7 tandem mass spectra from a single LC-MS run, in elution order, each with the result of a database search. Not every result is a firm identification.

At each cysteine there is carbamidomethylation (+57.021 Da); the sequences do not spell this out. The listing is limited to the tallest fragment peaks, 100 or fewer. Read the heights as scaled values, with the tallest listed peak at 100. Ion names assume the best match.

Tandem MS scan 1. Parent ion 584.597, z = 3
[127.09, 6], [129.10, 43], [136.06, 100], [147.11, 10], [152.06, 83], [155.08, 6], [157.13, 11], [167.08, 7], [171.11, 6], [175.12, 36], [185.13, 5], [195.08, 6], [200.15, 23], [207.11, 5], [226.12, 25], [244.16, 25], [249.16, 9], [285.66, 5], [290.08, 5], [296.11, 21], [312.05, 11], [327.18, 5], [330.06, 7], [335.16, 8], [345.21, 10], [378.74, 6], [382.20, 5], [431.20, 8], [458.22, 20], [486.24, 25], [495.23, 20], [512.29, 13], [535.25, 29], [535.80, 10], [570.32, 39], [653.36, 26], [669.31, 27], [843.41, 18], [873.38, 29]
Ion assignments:
y1: 147.11
y2: 244.16
y3: 345.21
y6: 570.32
y6^2: 285.66
b3: 458.22
b7: 873.38
y1-H2O: 129.10
y7-H3PO4: 653.36
y7-H3PO4^2: 327.18
y8-H2O^2: 431.20
b5-H2O: 669.31
b5-H2O^2: 335.16
ID: RWDQTADQT(ph)PGATPK
Match confidence: secure
Chemical formula: C71H111N22O28P; Share of listed intensity explained: 34%; Neutral mass: 1750.769 Da

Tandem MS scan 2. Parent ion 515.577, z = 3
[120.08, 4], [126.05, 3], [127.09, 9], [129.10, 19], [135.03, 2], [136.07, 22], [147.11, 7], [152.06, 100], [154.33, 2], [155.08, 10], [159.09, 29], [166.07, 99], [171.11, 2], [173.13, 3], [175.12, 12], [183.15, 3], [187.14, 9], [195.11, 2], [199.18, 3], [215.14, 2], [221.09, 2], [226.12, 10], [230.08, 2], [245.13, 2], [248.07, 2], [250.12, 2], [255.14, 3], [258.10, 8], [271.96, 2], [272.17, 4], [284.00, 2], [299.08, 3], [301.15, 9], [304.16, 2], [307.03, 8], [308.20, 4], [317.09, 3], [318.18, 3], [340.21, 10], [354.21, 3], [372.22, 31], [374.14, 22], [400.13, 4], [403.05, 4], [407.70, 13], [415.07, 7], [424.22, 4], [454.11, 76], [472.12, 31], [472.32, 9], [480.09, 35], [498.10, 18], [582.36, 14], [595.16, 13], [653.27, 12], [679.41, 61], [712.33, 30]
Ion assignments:
y1: 147.11
y3: 372.22
y5: 582.36
y6: 679.41
y6^2: 340.21
b2: 248.07
b3: 415.07
y1-H2O: 129.10
b3-H3PO4: 317.09
b5-H2O: 595.16
ID: CSS(ph)PTVGPPPLPQK
Match confidence: favoured
Not ruled out: CS(ph)SPTVGPPPLPQK - outside chance
Neutral mass: 1543.709 Da

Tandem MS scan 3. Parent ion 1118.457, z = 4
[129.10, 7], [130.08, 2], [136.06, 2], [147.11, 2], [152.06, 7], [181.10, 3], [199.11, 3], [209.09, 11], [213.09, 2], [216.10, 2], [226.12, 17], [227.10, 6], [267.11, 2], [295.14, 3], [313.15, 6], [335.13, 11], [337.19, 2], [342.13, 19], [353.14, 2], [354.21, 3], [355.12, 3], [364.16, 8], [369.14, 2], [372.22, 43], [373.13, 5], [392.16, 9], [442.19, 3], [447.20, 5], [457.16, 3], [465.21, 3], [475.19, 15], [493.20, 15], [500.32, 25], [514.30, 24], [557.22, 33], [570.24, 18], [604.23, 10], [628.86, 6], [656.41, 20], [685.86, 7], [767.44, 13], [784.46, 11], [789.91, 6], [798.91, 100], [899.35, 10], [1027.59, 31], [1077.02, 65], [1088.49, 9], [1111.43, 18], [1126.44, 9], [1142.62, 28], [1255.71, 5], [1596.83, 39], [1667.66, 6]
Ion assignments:
y1: 147.11
y3: 372.22
y4: 500.32
y6: 656.41
y7: 784.46
y10: 1027.59
y10^2: 514.30
y11: 1142.62
y13^2: 685.86
y15: 1596.83
y15^2: 798.91
y20^2: 1077.02
y29^3: 1088.49
b2: 227.10
y1-H2O: 129.10
y1-NH3: 130.08
y3-H2O: 354.21
y7-NH3: 767.44
y15-H2O^2: 789.91
b2-H2O: 209.09
b4-H3PO4: 353.14
a2: 199.11
int PD: 213.09
int SQ: 216.10
int PQ: 226.12
int PSQ-H2O: 295.14
int PSQ: 313.15
int EDP: 342.13
int ENE-H2O: 355.12
int ENE: 373.13
int EPSQ: 442.19
int DPED: 457.16
int PSQED: 557.22
int PEDLD: 570.24
ID: EPGS(ph)GTESDTS(ph)PDFHNQENEPSQEDPEDLDGSVQGVKPQK
Match confidence: outside chance
Not ruled out: EPGSGTES(ph)DTS(ph)PDFHNQENEPSQEDPEDLDGSVQGVKPQK - outside chance; EPGSGT(ph)ESDTS(ph)PDFHNQENEPSQEDPEDLDGSVQGVKPQK - outside chance; EPGSGTESDT(ph)S(ph)PDFHNQENEPSQEDPEDLDGSVQGVKPQK - outside chance
Neutral mass: 4469.799 Da

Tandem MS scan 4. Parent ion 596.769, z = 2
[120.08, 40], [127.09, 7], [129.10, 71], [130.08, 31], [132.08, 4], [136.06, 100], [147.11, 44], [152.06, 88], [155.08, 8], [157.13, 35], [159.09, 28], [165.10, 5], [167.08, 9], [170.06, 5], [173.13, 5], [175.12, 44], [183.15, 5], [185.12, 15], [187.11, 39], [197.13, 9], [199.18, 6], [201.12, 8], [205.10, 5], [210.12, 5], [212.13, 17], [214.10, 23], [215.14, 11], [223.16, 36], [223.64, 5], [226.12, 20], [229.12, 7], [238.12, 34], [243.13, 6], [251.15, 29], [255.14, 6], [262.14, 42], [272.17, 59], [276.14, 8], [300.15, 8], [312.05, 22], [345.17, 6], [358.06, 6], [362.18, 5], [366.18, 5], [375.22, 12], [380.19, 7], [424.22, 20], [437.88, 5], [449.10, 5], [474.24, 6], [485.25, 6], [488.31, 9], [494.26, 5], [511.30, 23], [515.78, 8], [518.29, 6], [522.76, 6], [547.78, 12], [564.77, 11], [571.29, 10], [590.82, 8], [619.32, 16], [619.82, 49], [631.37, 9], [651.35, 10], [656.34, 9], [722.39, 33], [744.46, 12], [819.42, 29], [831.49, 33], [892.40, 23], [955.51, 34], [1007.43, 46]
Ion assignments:
y1: 147.11
y2: 262.14
y3: 375.22
y4: 488.31
b2: 276.14
y1-H2O: 129.10
y7-H3PO4: 819.42
prec-H3PO4^2: 547.78
immonium F: 120.08
ID: KM(ox)S(ph)FDIIDK
Match confidence: probable
Chemical formula: C49H82N11O19PS; Share of listed intensity explained: 19%; Neutral mass: 1191.523 Da

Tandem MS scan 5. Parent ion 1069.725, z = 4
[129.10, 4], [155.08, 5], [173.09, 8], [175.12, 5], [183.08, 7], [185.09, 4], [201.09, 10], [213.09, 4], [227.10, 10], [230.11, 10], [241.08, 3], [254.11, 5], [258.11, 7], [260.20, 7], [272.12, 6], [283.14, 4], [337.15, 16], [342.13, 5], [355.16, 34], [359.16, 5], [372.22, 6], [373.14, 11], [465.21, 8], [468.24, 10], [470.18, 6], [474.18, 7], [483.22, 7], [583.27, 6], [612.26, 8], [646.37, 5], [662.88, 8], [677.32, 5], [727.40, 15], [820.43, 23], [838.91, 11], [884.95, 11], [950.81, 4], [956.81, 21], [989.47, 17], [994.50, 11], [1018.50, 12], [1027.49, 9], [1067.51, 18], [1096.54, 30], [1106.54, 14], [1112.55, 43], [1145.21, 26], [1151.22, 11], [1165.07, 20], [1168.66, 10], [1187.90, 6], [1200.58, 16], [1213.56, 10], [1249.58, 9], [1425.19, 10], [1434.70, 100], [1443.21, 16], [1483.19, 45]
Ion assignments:
y1: 175.12
y10: 1168.66
y11^2: 662.88
y12^2: 727.40
y14^2: 820.43
y15^2: 884.95
b2: 201.09
b3: 272.12
y18-H3PO4^2: 1067.51
y22-H3PO4^2: 1249.58
b3-H2O: 254.11
b4-H2O: 355.16
b5-H2O: 483.22
b6-H2O: 612.26
a2: 173.09
int EDP: 342.13
int TQE: 359.16
int PEQL: 468.24
int QEDP: 470.18
int TQED: 474.18
int PELEAH: 677.32
ID: EAATQEDPEQLPELEAHGVS(ph)ES(ph)EGEERPVAEEEILLR
Match confidence: outside chance
Not ruled out: EAAT(ph)QEDPEQLPELEAHGVS(ph)ESEGEERPVAEEEILLR - outside chance; EAAT(ph)QEDPEQLPELEAHGVSES(ph)EGEERPVAEEEILLR - outside chance
Neutral mass: 4274.871 Da

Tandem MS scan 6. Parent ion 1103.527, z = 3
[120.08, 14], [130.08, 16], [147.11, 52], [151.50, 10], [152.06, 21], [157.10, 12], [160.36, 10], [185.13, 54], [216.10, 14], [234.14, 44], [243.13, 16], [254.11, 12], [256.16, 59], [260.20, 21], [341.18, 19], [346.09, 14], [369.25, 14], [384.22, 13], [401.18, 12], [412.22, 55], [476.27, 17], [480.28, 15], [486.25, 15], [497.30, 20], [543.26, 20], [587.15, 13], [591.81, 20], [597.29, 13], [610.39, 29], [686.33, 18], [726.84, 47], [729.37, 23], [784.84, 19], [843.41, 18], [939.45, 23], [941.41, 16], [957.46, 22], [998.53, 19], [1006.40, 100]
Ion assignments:
y1: 147.11
y2: 234.14
y4: 476.27
y9: 941.41
y15^2: 784.84
b2: 185.13
b3: 256.16
b4: 369.25
b5: 497.30
b6: 610.39
y1-NH3: 130.08
y7-H3PO4: 729.37
y9-H3PO4: 843.41
y10-H3PO4: 957.46
b5-NH3: 480.28
int SQ: 216.10
int LE: 243.13
int AALQ: 384.22
int QNAS: 401.18
ID: LAALQLMQQNASQLETPSSLENGGPSS(ph)LESK
Match confidence: uncertain
Not ruled out: LAALQLMQQNASQLETPSSLENGGPS(ph)SLESK - uncertain
Neutral mass: 3307.559 Da

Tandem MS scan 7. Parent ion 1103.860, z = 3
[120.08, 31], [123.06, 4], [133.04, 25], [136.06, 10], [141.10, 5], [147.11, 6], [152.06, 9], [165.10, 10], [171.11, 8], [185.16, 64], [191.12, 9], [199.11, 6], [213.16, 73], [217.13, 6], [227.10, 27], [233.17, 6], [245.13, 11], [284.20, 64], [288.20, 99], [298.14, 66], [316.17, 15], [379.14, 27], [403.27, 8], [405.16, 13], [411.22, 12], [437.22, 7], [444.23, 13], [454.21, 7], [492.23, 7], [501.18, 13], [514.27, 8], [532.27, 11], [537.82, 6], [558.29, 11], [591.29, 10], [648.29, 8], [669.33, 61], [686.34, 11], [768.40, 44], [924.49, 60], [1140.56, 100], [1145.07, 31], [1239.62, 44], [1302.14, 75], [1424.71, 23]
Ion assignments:
y2: 288.20
y4: 532.27
y5: 669.33
y6: 768.40
y8: 924.49
y10: 1140.56
y11: 1239.62
y13: 1424.71
b2: 213.16
b3: 284.20
b5: 591.29
y4-H2O: 514.27
a2: 185.16
int VA: 171.11
int PF-CO: 217.13
int PF: 245.13
int PFA: 316.17
int AFC: 379.14
int FCP: 405.16
immonium F: 120.08
immonium C(cam): 133.04
ID: LVAFCPFAS(ph)SQVALENANAVSEGVVHEDLR
Match confidence: uncertain
Not ruled out: LVAFCPFASS(ph)QVALENANAVSEGVVHEDLR - uncertain
Neutral mass: 3308.558 Da

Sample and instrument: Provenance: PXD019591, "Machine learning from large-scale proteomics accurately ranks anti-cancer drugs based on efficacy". Source species: Homo sapiens. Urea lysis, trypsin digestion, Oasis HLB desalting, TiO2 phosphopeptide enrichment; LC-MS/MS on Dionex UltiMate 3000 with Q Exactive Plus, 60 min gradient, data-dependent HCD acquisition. Experimental condition: material: cancer cell line. Protease used: trypsin. The peptides were measured on Q Exactive Plus.